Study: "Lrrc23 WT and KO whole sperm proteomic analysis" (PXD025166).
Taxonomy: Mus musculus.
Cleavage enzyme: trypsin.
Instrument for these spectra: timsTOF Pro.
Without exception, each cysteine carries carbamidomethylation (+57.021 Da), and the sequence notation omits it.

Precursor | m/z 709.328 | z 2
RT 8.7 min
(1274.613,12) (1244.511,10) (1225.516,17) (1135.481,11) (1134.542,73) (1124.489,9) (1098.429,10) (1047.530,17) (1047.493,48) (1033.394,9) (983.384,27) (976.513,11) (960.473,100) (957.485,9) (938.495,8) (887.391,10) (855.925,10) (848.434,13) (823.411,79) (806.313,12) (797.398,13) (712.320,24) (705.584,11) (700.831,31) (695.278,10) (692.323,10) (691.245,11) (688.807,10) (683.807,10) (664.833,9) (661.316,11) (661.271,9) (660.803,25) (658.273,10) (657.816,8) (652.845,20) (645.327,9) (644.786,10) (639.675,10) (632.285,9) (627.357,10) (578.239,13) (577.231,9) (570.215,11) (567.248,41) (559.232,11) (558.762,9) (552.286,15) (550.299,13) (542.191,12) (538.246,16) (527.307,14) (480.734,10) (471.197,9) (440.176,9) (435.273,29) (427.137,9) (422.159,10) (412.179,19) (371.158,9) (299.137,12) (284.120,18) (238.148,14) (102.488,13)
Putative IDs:
* PGESSHICDFIR (prob. 0.99)
Elemental formula: C60H92N18O20S
Bond coverage: 8 of 11
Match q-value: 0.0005
Source protein: Palmitoyl-protein thioesterase 1 (Ppt1, O88531)
Peptide ends: one end was not made by the enzyme
Order taken from the database: I7-C8, F10-R12
Marked peaks:
(1274.613,12) [n/a] (1244.511,10) [n/a] (1225.516,17) [b11-H2O] (1135.481,11) [n/a] (1134.542,73) [y9] (1124.489,9) [n/a] (1098.429,10) [n/a] (1047.530,17) [n/a] (1047.493,48) [y8] (1033.394,9) [n/a] (983.384,27) [b9] (976.513,11) [n/a] (960.473,100) [y7] (957.485,9) [n/a] (938.495,8) [n/a] (887.391,10) [n/a] (855.925,10) [n/a] (848.434,13) [n/a] (823.411,79) [y6] (806.313,12) [n/a] (797.398,13) [n/a] (712.320,24) [n/a] (705.584,11) [n/a] (700.831,31) [precursor-NH3++] (695.278,10) [n/a] (692.323,10) [y5-H2O] (691.245,11) [n/a] (688.807,10) [n/a] (683.807,10) [n/a] (664.833,9) [n/a] (661.316,11) [n/a] (661.271,9) [n/a] (660.803,25) [y11++] (658.273,10) [n/a] (657.816,8) [n/a] (652.845,20) [n/a] (645.327,9) [n/a] (644.786,10) [n/a] (639.675,10) [n/a] (632.285,9) [y10++] (627.357,10) [n/a] (578.239,13) [n/a] (577.231,9) [b6-H2O] (570.215,11) [n/a] (567.248,41) [n/a] (559.232,11) [n/a] (558.762,9) [y9-H2O++] (552.286,15) [n/a] (550.299,13) [y4] (542.191,12) [n/a] (538.246,16) [n/a] (527.307,14) [n/a] (480.734,10) [y7++] (471.197,9) [n/a] (440.176,9) [b5-H2O] (435.273,29) [y3] (427.137,9) [n/a] (422.159,10) [n/a] (412.179,19) [n/a] (371.158,9) [b4] (299.137,12) [n/a] (284.120,18) [b3] (238.148,14) [n/a] (102.488,13) [n/a]